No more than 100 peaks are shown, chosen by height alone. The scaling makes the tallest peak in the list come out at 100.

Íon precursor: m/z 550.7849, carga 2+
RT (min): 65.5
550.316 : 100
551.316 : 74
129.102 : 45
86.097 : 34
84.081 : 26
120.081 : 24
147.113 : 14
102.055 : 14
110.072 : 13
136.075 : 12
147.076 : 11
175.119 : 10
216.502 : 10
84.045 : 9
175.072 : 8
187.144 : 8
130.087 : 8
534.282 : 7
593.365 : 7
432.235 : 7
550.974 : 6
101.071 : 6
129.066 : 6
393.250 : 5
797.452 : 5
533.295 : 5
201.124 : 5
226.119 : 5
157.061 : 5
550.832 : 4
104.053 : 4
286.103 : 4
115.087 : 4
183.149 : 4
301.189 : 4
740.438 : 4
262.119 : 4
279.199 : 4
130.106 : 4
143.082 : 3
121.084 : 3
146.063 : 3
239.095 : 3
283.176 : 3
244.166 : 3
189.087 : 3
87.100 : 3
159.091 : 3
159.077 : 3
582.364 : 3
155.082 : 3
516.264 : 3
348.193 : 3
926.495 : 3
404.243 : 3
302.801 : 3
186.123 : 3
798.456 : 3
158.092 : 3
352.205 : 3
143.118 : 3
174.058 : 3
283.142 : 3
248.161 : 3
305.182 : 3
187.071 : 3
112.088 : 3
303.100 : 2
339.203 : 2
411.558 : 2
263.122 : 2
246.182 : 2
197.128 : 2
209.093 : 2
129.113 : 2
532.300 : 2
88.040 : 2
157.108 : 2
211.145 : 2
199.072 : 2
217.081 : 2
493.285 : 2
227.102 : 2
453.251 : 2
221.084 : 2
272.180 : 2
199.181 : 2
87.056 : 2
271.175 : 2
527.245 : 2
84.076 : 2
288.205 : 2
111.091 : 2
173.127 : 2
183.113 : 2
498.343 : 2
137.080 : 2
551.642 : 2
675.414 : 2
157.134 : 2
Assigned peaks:
129.102 → y1-18
86.097 → immonium L/I
84.081 → immonium K-17
120.081 → immonium F
147.113 → y1
102.055 → immonium E
147.076 → a2
84.045 → immonium E-18
175.072 → b2
130.087 → y1-17
593.365 → y5
393.250 → y3
797.452 → y7
157.061 → b2-18
286.103 → b3-18
740.438 → y6
130.106 → y1-18 13C
121.084 → immonium F 13C
87.100 → immonium L/I 13C
348.193 → int. FSL
926.495 → y8
798.456 → y7 13C
246.182 → y2
Peptide candidates:
#1 SSEGFSLFVK (secure, 99%)
Modifications: none | Monoisotopic mass: 1099.5550 Da | Mass error: +0.2 ppm | Intensity explained: 36% | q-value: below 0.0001 | Protein match: Unconventional myosin-VIIa (Myo7a, P97479) | Location: 1939-1948 | Organism: Mus musculus | Order taken from the database: S6-L7

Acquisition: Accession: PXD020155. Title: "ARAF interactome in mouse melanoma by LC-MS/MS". Origin (species): Mus musculus. NP40 lysis; anti-ARAF immunoprecipitation with protein-A magnetic beads; on-bead trypsin/LysC digestion; C18 StageTip desalting; nanoLC on a 50 cm C18 column; Q Exactive HF-X, data-dependent top-20 HCD, label-free. Protein cleavage by trypsin. Instrument used: Q Exactive HF-X. Fragmentation used: HCD.